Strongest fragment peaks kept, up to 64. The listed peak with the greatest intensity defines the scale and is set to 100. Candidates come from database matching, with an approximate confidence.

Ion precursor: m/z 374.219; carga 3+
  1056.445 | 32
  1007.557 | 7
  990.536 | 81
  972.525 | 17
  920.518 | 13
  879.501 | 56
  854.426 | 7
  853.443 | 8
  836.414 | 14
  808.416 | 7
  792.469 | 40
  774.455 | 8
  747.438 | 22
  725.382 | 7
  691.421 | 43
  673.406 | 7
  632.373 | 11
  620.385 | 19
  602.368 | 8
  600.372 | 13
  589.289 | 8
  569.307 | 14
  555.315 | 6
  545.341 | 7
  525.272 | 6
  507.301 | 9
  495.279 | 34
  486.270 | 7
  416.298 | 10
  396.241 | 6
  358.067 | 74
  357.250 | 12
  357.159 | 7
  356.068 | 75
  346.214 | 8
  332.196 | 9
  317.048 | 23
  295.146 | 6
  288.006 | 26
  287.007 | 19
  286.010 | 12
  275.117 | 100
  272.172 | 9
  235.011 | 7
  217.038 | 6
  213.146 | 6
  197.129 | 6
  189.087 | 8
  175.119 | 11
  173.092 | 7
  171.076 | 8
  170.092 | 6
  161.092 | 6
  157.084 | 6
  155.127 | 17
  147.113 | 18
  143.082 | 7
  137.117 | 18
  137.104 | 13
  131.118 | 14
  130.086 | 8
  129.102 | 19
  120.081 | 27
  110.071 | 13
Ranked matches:
- IQSTALR[Label:13C(6)15N(4)]GEK[Label:13C(6)15N(2)] (confident, 99%)
Monoisotopic mass: 1119.6367 Da | Bonds covered: 7 of 9 | Source protein: Acetyl-CoA carboxylase 1 (ACACA, Q13085) | Residues: 839-848
Ion assignments: y1 155.127 | y4 507.301 | y5 620.385 | y6 691.421 | y6++ 346.214 | y7 792.469 | y8 879.501 | y9 1007.557 | y1-H2O 137.117 | y5-H2O 602.368 | y6-H2O 673.406 | y7-H2O 774.455 | y9-NH3 990.536 | y9-H2O++ 495.279

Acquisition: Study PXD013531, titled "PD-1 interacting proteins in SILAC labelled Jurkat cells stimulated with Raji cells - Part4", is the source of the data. Sample organism: Homo sapiens. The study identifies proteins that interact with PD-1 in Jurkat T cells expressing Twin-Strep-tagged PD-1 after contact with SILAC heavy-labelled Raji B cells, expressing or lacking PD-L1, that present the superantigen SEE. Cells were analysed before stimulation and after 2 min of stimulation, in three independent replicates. Conditions of this sample: strain: Jurkat T cells with heavy-labelled Raji B cells; material: PD-1-OST affinity-purified complexes from cell lysate; extract: Strep-Tactin affinity purification. The protease here was trypsin. The experiment used Orbitrap Fusion Lumos as its mass spectrometer. The software merged each recognised isotope cluster into one peak at charge 1.